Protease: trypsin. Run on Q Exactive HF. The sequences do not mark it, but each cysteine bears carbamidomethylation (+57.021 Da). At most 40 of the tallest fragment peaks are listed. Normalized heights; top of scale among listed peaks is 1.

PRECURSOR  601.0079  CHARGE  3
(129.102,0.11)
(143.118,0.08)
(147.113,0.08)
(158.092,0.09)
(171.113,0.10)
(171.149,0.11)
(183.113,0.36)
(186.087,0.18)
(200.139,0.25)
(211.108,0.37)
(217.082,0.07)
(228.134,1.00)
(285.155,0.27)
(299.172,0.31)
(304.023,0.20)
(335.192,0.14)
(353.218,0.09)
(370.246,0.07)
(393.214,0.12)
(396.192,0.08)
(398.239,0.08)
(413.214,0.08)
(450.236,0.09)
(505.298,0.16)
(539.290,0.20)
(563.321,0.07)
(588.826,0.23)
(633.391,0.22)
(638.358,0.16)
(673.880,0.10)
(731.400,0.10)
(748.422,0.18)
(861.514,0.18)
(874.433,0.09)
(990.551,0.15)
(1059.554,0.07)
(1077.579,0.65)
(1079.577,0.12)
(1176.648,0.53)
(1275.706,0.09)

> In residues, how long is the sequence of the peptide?
The peptide has 17 residues.

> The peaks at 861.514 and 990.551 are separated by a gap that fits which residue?
Delta = 129.037; match: glutamate (E) (residue mass 129.043).

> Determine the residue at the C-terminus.
K, that is, lysine.

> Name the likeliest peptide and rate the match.
LNLNAVVSELDKGISTK, almost certain, 99%

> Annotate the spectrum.
y1-18 (129.102), internal AV-28 (143.118), y1 (147.113), internal NA-28 (158.092), internal AV (171.113), internal NA (186.087), a2 (200.139), b2-17 (211.108), internal SE (217.082), b2 (228.134), internal NAV (285.155), internal LNA (299.172), y3 (335.192), internal LNAV (398.239), internal NLNA (413.214), y5 (505.298), y10^2+ (539.290), y11^2+ (588.826), y6 (633.391), y12^2+ (638.358), y13^2+ (673.880), y7-17 (731.400), y7 (748.422), y8 (861.514), y9 (990.551), y10-18 (1059.554), y10 (1077.579), y11 (1176.648), y12 (1275.706)

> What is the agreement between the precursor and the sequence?
Expected m/z 601.0070; deviation +1.4 ppm.